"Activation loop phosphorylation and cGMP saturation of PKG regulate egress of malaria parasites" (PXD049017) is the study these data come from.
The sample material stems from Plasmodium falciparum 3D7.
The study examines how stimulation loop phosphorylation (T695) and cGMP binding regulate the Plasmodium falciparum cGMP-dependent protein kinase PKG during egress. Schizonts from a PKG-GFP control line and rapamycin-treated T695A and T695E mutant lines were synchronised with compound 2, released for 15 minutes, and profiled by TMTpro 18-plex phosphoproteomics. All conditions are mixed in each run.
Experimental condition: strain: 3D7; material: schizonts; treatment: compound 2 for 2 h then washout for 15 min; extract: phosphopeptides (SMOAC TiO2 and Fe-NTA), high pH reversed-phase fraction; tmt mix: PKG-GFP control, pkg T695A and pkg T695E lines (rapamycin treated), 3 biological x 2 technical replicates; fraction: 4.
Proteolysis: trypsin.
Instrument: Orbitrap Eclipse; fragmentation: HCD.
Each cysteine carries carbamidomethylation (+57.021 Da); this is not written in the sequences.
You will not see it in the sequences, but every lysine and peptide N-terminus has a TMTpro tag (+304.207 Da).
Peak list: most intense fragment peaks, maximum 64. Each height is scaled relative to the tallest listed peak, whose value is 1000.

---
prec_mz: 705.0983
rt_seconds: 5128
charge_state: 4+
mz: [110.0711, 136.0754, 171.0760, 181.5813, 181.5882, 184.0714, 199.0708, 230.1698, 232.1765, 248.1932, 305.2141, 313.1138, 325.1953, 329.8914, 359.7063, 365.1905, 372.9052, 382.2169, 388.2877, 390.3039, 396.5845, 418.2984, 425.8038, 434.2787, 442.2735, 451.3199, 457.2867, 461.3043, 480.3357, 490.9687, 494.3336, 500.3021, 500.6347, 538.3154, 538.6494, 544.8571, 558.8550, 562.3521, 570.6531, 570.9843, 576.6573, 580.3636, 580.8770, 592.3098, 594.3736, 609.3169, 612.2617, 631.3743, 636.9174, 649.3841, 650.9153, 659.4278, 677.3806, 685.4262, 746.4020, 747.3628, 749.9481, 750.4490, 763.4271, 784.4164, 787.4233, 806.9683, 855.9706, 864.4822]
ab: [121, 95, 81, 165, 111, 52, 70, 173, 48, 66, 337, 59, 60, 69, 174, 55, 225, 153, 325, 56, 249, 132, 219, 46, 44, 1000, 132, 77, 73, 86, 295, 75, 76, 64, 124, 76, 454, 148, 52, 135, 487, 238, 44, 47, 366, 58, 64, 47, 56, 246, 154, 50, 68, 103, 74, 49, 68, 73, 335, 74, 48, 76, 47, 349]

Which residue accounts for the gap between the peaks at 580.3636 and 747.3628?
Gap 166.9992: serine (S) with phosphorylation, residue mass 166.9984.

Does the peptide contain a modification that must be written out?
Yes, the peptide bears phosphorylation on S7 and phosphorylation on S13.

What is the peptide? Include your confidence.
IKHEAIS[Phospho]ENDMNS[Phospho]EK
Posterior probability: 99%

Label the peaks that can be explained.
451.3199 → y1
580.3636 → y2
747.3628 → y3
418.2984 → b1
425.8038 → b2 2+
494.3336 → b3 2+
329.8914 → b3 3+
558.8550 → b4 2+
372.9052 → b4 3+
594.3736 → b5 2+
396.5845 → b5 3+
650.9153 → b6 2+
434.2787 → b6 3+
609.3169 → b10 3+
562.3521 → y2-H2O
649.3841 → y3-H3PO4
325.1953 → y3-H3PO4 2+
763.4271 → y4-H3PO4
382.2169 → y4-H3PO4 2+
685.4262 → b7-H3PO4 2+
749.9481 → b8-H3PO4 2+
806.9683 → b9-H3PO4 2+
864.4822 → b10-H3PO4 2+
390.3039 → a1
110.0711 → imm. H
305.2141 → cleaved tag
750.4490 → b8-H3PO4 2+ isotope

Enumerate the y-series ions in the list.
y1, y2 and y3.

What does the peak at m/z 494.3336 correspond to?
Assignment for m/z 494.3336: b3 2+, i.e. the first 3 residues (IKH), charge 2+.

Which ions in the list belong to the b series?
b1, b2, b3, b4, b5, b6 and b10.